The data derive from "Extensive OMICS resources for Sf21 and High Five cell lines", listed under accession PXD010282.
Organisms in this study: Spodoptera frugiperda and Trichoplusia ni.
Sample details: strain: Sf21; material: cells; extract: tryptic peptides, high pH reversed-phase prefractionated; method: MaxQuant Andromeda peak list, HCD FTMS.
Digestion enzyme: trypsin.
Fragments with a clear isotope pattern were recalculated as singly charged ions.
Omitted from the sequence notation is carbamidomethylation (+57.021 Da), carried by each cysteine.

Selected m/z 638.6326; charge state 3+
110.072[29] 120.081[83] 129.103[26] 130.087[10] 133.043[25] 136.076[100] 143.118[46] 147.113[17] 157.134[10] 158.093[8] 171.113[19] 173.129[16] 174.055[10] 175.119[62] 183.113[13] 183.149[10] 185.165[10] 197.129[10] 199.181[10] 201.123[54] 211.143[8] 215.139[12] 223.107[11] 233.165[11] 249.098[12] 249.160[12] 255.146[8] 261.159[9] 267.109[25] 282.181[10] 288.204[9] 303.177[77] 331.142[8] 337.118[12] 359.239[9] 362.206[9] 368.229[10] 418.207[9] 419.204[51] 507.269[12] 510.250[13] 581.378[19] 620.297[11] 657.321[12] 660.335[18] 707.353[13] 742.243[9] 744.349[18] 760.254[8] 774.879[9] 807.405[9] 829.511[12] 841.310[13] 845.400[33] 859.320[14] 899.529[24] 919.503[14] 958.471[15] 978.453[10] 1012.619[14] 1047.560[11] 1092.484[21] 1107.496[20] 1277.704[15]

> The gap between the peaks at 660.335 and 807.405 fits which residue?
For a gap of 147.070, the match is phenylalanine (F), with residue mass 147.068.

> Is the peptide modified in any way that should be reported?
Modifications to report: none.

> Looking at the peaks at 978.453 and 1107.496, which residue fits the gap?
Here the gap is 129.043, a match for glutamate (E) with its residue mass of 129.043.

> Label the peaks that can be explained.
175.119 is y1 | 303.177 is y2 | 418.207 is y3 | 660.335 is y5 | 807.405 is y6 | 774.879 is y12(2+) | 978.453 is b8 | 1107.496 is b9 | 158.093 is y1-17 | 223.107 is a2 | 120.081 is imm(F) | 136.076 is imm(Y)

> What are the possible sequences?
  YSDIRDVEEFLEDQR (confident)

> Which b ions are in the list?
b8 and b9.

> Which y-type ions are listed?
y1, y2, y3, y5, y6 and y12.

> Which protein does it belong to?
Ribosome biogenesis protein NOP53 (LOC118278175, A0A9R0DHB7, Spodoptera frugiperda), residues 21 to 35 (not unique: other genes encoding it, 3).